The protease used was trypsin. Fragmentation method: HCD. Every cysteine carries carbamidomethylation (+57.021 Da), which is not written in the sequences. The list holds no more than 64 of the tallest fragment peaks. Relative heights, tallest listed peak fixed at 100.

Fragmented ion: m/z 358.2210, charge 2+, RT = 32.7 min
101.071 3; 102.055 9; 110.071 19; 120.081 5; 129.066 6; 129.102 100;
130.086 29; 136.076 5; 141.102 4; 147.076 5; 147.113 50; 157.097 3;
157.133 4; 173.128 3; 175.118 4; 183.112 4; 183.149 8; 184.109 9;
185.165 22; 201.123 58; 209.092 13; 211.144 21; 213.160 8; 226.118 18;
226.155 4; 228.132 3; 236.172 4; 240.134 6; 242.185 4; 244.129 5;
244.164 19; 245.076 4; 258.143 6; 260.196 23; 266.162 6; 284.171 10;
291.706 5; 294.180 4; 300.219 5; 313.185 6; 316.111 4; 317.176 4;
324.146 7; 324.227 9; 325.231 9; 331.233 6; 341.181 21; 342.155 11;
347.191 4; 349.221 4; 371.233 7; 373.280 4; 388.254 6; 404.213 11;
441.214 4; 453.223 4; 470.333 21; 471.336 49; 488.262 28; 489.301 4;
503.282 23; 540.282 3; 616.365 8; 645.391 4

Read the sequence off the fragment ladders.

A neutral mass of 714.427 Da follows from the precursor at m/z 358.2210 with charge 2+.

The y series goes from the C-terminus, and its starting value is water plus a proton (19.018):
y1 147.113: +128.095 = K
y3 347.191: +200.078 = perhaps A + E (order unknown)
y4 404.213: +57.022 = G
y5 503.282: +99.069 = V
y6 616.365: +113.083 = L/I
From the last y ion to the intact peptide (MH+): 99.07 = V

These steps get as far as VLVG<gap 200.078>K, leaving the gaps open. Any L could be I.

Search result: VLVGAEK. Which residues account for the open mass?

AE accounts for the 200.078 gap (calc. 200.080).
The peptide's calculated mass is 714.428 Da.

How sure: strong, 95%
Peak identities: 102.06 imm(E), 129.10 y1-H2O, 130.09 y1-NH3, 147.11 y1, 185.17 a2, 213.16 b2, 228.13 internal VGA, 258.14 y2-H2O, 347.19 y3, 404.21 y4, 503.28 y5, 616.37 y6